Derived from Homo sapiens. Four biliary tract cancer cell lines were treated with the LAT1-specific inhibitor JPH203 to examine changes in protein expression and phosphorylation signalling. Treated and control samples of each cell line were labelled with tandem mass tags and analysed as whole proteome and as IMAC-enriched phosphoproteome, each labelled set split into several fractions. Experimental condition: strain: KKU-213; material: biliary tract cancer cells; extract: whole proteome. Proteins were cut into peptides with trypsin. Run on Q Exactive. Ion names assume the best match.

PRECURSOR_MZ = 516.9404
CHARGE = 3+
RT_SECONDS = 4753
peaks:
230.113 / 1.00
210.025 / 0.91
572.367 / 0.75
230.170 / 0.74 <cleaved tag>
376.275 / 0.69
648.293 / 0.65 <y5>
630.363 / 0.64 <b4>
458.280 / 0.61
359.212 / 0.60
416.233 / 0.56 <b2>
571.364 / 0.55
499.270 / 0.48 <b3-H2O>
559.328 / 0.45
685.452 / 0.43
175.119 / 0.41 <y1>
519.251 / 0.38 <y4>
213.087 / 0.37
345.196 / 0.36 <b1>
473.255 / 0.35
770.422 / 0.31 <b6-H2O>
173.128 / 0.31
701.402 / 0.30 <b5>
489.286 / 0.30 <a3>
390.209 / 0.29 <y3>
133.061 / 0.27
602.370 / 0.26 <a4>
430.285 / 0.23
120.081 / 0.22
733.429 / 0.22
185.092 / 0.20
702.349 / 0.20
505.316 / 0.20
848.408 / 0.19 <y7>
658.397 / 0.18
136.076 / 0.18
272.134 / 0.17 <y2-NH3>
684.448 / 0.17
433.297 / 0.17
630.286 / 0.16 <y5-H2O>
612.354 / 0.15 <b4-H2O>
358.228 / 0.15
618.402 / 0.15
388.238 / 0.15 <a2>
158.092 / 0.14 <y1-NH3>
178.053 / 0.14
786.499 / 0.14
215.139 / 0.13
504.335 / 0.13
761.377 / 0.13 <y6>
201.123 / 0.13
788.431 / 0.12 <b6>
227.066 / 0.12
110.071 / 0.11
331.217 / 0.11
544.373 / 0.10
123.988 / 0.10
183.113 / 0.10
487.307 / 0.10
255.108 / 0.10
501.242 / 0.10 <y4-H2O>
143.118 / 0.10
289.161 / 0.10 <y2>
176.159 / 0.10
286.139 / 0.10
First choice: (+229.16)-DATIASLEETNR
P(correct): 99%
Lower-ranked matches: -
Calculated mass: 1547.7994 Da; Precursor mass error: -0.0 ppm; Cleavages seen: 10 of 11; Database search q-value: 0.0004; From protein: Rho-associated protein kinase 2 (ROCK2, O75116); Location: 965-976; Organism: Homo sapiens; Precursor neutral mass: 1547.799 Da